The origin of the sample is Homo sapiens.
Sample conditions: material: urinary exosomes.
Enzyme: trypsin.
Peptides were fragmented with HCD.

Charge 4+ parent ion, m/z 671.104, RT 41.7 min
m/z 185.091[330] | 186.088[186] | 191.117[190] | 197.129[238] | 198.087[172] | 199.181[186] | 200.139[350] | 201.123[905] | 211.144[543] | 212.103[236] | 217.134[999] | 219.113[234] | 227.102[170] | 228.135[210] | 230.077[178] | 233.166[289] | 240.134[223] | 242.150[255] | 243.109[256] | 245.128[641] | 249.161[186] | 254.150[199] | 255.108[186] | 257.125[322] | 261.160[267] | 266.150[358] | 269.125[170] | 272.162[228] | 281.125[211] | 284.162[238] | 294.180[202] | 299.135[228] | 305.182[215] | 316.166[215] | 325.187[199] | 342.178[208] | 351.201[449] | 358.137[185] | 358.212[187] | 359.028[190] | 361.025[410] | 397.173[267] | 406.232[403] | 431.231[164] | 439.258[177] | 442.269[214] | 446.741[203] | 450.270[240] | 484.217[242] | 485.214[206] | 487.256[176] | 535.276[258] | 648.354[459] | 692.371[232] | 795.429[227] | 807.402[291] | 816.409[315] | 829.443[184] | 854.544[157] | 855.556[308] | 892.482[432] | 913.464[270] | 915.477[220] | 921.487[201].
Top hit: KVVDNTTAKEFADSLGIPFLETSAK
Probability: 0.90
Alternative assignments: none
Molecular formula: C120H193N29O40; Monoisotopic mass: 2680.3960 Da; Bond coverage: 8 of 24; Neutral mass: 2680.387 Da; Residues the ladder does not order: K1-D4, N5-A8, K9-I17, S23-K25
What each peak is: [(200.139, "y2-H2O"), (201.123, "y2-NH3"), (211.144, "b2-NH3"), (305.182, "y3"), (316.166, "y6-NH3++"), (358.212, "int IPF"), (406.232, "y4"), (442.269, "b4"), (446.741, "y8++"), (487.256, "int PFLE"), (535.276, "y5"), (648.354, "y6"), (795.429, "y7"), (829.443, "b8"), (892.482, "y8")]